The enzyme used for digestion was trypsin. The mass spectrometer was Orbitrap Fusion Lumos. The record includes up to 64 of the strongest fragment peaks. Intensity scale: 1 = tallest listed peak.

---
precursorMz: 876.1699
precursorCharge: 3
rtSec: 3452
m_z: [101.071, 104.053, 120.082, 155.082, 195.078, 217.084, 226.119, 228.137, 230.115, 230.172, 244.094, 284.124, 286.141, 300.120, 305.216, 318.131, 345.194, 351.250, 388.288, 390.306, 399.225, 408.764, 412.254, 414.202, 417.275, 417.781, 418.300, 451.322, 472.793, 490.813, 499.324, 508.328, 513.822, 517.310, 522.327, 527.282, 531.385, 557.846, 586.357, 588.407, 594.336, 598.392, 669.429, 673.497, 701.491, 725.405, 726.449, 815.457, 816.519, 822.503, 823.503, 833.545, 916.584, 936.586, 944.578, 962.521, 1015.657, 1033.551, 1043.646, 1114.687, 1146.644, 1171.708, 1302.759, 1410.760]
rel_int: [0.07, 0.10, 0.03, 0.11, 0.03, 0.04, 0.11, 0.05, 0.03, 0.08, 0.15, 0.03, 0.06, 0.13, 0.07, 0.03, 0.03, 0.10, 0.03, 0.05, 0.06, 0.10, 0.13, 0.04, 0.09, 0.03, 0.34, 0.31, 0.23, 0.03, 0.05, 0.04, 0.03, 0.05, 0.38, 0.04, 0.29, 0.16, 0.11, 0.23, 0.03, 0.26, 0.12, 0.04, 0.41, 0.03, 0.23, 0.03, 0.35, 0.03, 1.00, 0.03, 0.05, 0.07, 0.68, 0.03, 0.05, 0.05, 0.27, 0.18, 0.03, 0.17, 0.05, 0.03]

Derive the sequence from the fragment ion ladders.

Precursor (3+) at m/z 876.1699: neutral mass 2625.488 Da.

y ions: C-terminus first, starting mass water plus a proton (19.018):
y1 451.322: +432.304 = K(+304.21)
y2 598.392: +147.070 = F
y3 669.429: +71.037 = A
y4 726.449: +57.020 = G
y5 823.503: +97.054 = P
y6 936.586: +113.083 = L/I
Intact peptide (MH+) less the final y ion: 1689.91 = unidentified residues

Stepping through the b ions from the N-terminus, beginning from a proton (1.007):
b1 418.300: +417.293 = L/I with the terminal +304.21
b2 531.385: +113.085 = L/I
b3 588.407: +57.022 = G
b4 701.491: +113.084 = L/I
b5 816.519: +115.028 = D
b6 944.578: +128.059 = Q
b7 1043.646: +99.068 = V
b8 1114.687: +71.041 = A
b9 1171.708: +57.021 = G
b10 1302.759: +131.051 = M

Given the precursor mass, the b ion at 1302.759 and the y ion at 936.586 break bonds that are 388.16 apart: unidentified residues

Partial sequence: (tmtpro)-LLGLDQVAGM<388.16>LPGAFK(tmtpro). L is written for L/I.

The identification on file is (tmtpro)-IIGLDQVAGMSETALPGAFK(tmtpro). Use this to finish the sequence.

- SETA: calculated 388.159, observed 388.16
The whole peptide comes to 2625.470 Da, against 2625.488 measured.

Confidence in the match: 99%
Marked peaks:
ion	m/z
y1	451.32
y2	598.39
y3	669.43
y4	726.45
y5	823.50
y5 2+	412.25
y6	936.59
b1	418.30
b2	531.39
b3	588.41
b4	701.49
b5	816.52
b6	944.58
b7	1043.65
b8	1114.69
b9	1171.71
b10	1302.76
a1	390.31
a4	673.50
a6	916.58
a7	1015.66
internal-PG	155.08
internal-SE	217.08
internal-PGA	226.12
internal-QV	228.14
internal-DQ	244.09
internal-GLD	286.14
internal-SET-H2O	300.12
internal-SET	318.13
internal-IGLD	399.23
internal-GLDQ	414.20
immonium Q	101.07
immonium M	104.05
immonium F	120.08
tag ion	305.22